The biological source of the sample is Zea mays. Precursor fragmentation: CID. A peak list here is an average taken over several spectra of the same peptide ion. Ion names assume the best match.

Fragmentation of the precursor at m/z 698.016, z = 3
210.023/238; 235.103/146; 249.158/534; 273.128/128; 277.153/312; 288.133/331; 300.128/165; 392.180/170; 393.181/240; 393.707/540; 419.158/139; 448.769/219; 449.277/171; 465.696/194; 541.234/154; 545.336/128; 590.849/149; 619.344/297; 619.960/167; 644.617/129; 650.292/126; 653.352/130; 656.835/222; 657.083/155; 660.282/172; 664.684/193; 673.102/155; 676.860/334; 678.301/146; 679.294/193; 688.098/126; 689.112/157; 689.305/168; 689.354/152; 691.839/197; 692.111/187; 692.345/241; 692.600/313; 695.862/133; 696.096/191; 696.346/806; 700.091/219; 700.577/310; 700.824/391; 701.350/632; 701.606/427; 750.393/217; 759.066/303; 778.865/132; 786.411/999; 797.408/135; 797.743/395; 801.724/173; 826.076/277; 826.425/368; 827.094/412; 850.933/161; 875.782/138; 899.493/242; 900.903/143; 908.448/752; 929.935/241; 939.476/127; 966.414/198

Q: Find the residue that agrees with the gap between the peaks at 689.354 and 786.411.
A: gap=97.057; residue=proline (P); residue mass=97.053

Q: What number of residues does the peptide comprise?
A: 19 residues in total.

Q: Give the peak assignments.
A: a2 at 249.158 | b2 at 277.153 | b3 at 392.180 | y7(2+) at 393.707 | y12(2+) at 619.344 | y13(2+) at 676.860 | y6 at 689.354 | precursor-NH3(3+) at 692.345 | y14(2+) at 750.393 | y7 at 786.411 | y16(2+) at 850.933 | y8 at 899.493 | y17(2+) at 908.448

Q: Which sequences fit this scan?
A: YIDSNFDGPALLPEDAAKR
Confidence: 99%